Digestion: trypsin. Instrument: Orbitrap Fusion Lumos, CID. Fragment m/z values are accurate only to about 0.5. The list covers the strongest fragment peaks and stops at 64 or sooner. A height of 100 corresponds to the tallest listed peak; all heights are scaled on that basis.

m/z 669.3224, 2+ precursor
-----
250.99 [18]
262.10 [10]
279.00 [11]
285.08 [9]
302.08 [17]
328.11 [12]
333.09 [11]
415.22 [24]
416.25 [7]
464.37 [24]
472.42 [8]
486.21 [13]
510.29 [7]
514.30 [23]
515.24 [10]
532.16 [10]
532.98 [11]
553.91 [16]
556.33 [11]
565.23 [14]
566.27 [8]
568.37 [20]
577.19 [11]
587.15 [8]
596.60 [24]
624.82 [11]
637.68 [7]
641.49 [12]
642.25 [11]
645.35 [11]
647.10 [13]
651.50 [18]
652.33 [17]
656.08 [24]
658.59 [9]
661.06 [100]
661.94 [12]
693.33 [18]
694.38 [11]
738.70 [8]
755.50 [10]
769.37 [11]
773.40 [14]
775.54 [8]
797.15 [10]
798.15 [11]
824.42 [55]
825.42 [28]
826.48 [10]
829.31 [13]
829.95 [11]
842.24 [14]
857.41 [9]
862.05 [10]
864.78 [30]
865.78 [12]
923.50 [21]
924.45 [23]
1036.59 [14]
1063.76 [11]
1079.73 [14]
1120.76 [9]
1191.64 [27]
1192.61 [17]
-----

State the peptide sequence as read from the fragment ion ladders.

For precursor m/z 669.3224 and charge 2+: neutral mass 1336.630 Da.

y ladder as read from the C-terminus, with water plus a proton (19.018) as the base:
y2 262.10: +243.08 = a gap that may be D + K/Q, or E + N, or G + W, or R + S (this step gives no order)
y3 333.09: +70.99 = A
y4 464.37: +131.28 = M
y5 565.23: +100.86 = T
y6 693.33: +128.10 = K/Q
y7 824.42: +131.09 = M
y8 923.50: +99.08 = V
y9 1036.59: +113.09 = L/I
Step from the last y ion to MH+: 301.05 = a gap that may be D + W (this step gives no order)

The b series goes from the N-terminus, and its starting value is a proton (1.007):
b2 302.08: +301.07 = a gap that may be D + W (this step gives no order)
b3 415.22: +113.14 = L/I
b4 514.30: +99.08 = V
b5 645.35: +131.05 = M
b6 773.40: +128.05 = K/Q

That gives (301.07 Da)LVM(K/Q)TMA(243.08 Da); these steps do not settle the rest. Each L may be isoleucine.

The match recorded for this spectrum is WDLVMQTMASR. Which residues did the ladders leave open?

- WD: calculated 301.106, observed 301.07
- SR: calculated 243.133, observed 243.08
The whole peptide comes to 1336.627 Da, against 1336.630 measured.

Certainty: 99%
Peak identities:
m/z 824.42: y7
m/z 825.42: y7 13C
m/z 415.22: b3
m/z 464.37: y4
m/z 514.30: b4
m/z 923.50: y8
m/z 693.33: y6
m/z 302.08: b2
m/z 1036.59: y9
m/z 773.40: b6
m/z 565.23: y5
m/z 486.21: a4
m/z 694.38: y6 13C
m/z 645.35: b5
m/z 333.09: y3
m/z 262.10: y2
m/z 515.24: b4 13C
m/z 857.41: b7-NH3
m/z 416.25: b3 13C